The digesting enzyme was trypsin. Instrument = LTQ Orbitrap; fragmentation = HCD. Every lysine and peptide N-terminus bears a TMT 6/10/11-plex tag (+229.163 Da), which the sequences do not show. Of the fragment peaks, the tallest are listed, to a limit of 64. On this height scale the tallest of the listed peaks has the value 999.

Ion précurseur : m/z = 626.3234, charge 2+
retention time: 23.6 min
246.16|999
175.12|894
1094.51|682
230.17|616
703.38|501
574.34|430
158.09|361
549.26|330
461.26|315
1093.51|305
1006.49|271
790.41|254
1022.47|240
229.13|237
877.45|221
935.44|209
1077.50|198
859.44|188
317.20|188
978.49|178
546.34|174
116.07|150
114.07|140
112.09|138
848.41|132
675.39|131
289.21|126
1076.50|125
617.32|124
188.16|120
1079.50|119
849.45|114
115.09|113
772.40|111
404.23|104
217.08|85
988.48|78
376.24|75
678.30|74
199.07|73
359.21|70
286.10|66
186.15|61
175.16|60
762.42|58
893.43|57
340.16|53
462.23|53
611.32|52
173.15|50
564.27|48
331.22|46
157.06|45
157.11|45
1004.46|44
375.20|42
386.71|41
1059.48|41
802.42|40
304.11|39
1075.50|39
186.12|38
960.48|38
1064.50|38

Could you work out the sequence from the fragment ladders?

Precursor record: m/z 626.3234 | charge 2+ | neutral mass 1250.632 Da.

y ions in order from the C-terminus, measured from water plus a proton (19.018):
y1 175.12: +156.10 = R
y2 246.16: +71.04 = A
y3 375.20: +129.04 = E
y4 462.23: +87.03 = S
y5 549.26: +87.03 = S
y6 678.30: +129.04 = E
y8 848.41: +170.11 = perhaps A + V, or G + L/I (order unknown)
y9 935.44: +87.03 = S
What is left from the last y ion to MH+: 316.20 = S with the terminal +229.16

b series | from N-terminus | start H+ (1.007):
b1 317.20: +316.19 = S with the terminal +229.16
b2 404.23: +87.03 = S
b3 461.26: +57.03 = G
b4 574.34: +113.08 = L/I
b5 703.38: +129.04 = E
b6 790.41: +87.03 = S
b7 877.45: +87.04 = S
b8 1006.49: +129.04 = E
From the last b ion to the whole peptide (MH+, less water): 227.14 = perhaps A + R, or L/I + N, or Q + V (order unknown)

Match: SSGLESSEAR, calculated mass 1250.631 Da. The masses do not tell L from I, so that choice is not read from the ladders.

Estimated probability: 99%
Peaks accounted for:
immonium R-NH3: 112.09
y1-H2O: 157.11
y1-NH3: 158.09
y1: 175.12
internal ES-H2O: 199.07
internal ES: 217.08
y2-NH3: 229.13
intact tag: 230.17
y2: 246.16
internal ESS-H2O: 286.10
a1: 289.21
internal ESS: 304.11
b1: 317.20
y3: 375.20
a2: 376.24
b2: 404.23
b3: 461.26
y4: 462.23
a4: 546.34
y5: 549.26
b4: 574.34
parent-H2O²⁺: 617.32
a5: 675.39
y6: 678.30
b5: 703.38
a6: 762.42
b6-H2O: 772.40
b6: 790.41
y8: 848.41
a7: 849.45
b7-H2O: 859.44
b7: 877.45
y9: 935.44
a8: 978.49
b8-H2O: 988.48
b8: 1006.49